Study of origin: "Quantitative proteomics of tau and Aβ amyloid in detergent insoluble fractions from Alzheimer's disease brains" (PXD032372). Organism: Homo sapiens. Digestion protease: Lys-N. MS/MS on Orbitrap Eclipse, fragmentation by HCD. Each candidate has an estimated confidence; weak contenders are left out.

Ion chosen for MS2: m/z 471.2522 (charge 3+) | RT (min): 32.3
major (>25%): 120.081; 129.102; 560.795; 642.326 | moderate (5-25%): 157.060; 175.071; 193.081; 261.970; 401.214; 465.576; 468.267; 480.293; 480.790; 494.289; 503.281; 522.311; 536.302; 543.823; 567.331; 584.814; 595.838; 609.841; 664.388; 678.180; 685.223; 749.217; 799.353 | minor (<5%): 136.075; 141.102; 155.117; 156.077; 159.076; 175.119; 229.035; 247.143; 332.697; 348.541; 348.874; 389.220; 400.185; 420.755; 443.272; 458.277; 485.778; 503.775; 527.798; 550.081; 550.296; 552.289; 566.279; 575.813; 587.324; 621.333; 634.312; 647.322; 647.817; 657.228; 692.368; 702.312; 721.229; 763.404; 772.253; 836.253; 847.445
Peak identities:
* 550.30 = y4
* 621.33 = y5
* 692.37 = y6
* 763.40 = y7
* 503.78 = y9²⁺
* 560.80 = y10²⁺
* 642.33 = y11²⁺
* 465.58 = precursor-NH3³⁺
* 120.08 = imm(F)
* 136.08 = imm(Y)
Call: KYNSRAAALFRD (99%)
Modifications: none | Molecular formula: C62H98N20O18 | Precursor mass error: -1.4 ppm | Explained intensity: 36% | From protein: ADP-ribosylation factor GTPase-activating protein 1 (ARFGAP1, Q8N6T3) | Taxon: Homo sapiens | Precursor neutral mass: 1410.735 Da | Order not shown by the fragments: S4-R5, L9-D12